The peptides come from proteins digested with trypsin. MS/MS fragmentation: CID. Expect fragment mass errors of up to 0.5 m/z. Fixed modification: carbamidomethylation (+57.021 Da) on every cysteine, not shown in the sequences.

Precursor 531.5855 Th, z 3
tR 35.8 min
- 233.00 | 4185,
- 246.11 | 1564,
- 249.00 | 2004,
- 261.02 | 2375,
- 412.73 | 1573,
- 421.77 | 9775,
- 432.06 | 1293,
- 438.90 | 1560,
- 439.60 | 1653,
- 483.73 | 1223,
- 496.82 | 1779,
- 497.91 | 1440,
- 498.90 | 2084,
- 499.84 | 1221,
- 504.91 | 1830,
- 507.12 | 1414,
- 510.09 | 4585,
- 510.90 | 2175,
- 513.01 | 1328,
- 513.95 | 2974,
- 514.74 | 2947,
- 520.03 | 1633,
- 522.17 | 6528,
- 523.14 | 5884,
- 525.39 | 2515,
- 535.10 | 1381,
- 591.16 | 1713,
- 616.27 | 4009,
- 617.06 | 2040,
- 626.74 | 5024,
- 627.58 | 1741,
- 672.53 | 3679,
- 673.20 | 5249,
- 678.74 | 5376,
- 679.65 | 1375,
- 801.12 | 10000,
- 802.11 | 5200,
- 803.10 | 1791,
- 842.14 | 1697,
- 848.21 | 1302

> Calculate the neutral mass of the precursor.
(m/z − 1.00728) × 3 = 1591.735 Da.

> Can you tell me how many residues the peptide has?
Its length is 13 residues.

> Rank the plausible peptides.
TM[Oxidation]IYPEPGFEQHK
Conf.: very strong, 99%

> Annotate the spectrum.
421.77 is y7(2+), 535.10 is y9(2+), 616.27 is y10(2+), 673.20 is y11(2+), 249.00 is b2, 525.39 is b4, 848.21 is b7, 591.16 is b10(2+)

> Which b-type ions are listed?
b2, b4, b7 and b10.

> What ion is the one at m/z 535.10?
It is y9(2+) at m/z 535.10: the last 9 residues (PEPGFEQHK), charge 2+.